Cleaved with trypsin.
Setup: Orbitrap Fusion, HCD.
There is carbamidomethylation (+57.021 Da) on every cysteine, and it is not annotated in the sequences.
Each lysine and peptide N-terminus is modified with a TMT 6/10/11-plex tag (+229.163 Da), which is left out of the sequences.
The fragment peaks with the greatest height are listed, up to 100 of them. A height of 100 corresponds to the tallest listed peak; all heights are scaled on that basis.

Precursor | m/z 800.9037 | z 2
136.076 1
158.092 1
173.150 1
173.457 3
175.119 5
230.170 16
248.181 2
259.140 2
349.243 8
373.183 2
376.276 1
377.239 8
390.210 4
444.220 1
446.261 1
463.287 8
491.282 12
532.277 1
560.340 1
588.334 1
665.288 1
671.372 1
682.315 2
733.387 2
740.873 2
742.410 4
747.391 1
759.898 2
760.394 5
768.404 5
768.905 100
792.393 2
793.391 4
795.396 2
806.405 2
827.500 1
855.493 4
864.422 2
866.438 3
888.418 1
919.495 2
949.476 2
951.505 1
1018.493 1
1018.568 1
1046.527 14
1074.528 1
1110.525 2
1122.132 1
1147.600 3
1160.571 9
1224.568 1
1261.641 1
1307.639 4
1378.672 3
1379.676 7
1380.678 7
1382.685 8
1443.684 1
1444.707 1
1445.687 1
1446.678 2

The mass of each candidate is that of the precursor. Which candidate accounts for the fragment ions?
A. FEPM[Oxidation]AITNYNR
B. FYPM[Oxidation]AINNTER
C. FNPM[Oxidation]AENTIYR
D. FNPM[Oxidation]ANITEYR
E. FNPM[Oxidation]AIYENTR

Answer: E

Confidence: 0.99
Fragment annotation:
- 768.905: prec-CH4SO++
- 230.170: cleaved tag
- 1046.527: y9-CH4SO+
- 491.282: b2+
- 1160.571: y10-CH4SO+
- 349.243: a1+
- 377.239: b1+
- 463.287: a2+
- 175.119: y1+
- 742.410: b5-CH4SO+
- 1307.639: b9-H2O+
- 855.493: b6-CH4SO+
- 390.210: y3+
- 866.438: y7+
- 1147.600: b8-CH4SO+
- 1110.525: y9+
- 682.315: y5+
- 949.476: y8-CH4SO+
- 806.405: b5+
- 919.495: b6+
- 795.396: y6+
- 259.140: y2-NH3+
- 792.393: prec-NH3++
- 373.183: y3-NH3+
- 671.372: b4-CH4SO+
- 665.288: y5-NH3+
- 560.340: a3+
- 1261.641: b9-CH4SO+
- 136.076: Y immonium
- 1224.568: y10+
- 158.092: y1-NH3+
- 588.334: b3+